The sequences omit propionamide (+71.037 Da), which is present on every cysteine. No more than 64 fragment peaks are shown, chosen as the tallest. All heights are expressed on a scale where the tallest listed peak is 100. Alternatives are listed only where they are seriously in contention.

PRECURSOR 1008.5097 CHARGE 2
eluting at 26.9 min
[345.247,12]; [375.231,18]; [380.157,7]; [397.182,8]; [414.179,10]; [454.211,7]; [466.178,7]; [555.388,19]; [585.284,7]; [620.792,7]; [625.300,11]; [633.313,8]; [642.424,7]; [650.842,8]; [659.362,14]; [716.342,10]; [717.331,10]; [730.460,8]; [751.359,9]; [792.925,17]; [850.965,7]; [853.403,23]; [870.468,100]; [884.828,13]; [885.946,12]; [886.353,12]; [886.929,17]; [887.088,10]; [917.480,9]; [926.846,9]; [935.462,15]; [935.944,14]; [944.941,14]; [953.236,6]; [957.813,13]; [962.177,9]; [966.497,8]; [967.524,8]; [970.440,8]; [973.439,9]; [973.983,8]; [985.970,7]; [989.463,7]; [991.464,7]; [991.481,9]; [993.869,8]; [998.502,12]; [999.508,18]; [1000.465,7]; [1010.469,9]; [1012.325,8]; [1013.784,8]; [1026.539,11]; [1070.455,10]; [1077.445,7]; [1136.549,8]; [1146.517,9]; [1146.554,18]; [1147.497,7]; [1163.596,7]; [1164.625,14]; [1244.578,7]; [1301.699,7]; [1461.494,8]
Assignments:
| m/z | ion |
|---|---|
| 375.231 | y3+ +EVK |
| 659.362 | y6+ +GQV |
| 870.468 | y9+ +PGG |
| 1026.539 | y10+ +K[Formyl] |
| 1163.596 | y11+ +H |
| 650.842 | y12++ +H |
| 792.925 | y15++ +GNI |
| 716.342 | b7+ |
| 853.403 | b8+ +H |
| 1146.554 | b10+ +HK[Formyl] |
| 935.462 | b18++ |
| 414.179 | b4-H2O+ |
| 973.439 | b9-NH3+ |
| 999.508 | p-H2O++ |
| 397.182 | int PGGGQ |
Peptide call: CGSLGNIHHK[Formyl]PGGGQVEVK
How sure: low, 40%

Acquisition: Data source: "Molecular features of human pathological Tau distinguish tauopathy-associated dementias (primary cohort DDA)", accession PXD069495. The sample comes from Homo sapiens. Recorded for this sample: material: cerebral cortex; clinical group: Alzheimer disease; extract: sarkosyl-insoluble fraction. Proteins were proteolysed with trypsin. Analysis was carried out on timsTOF Pro.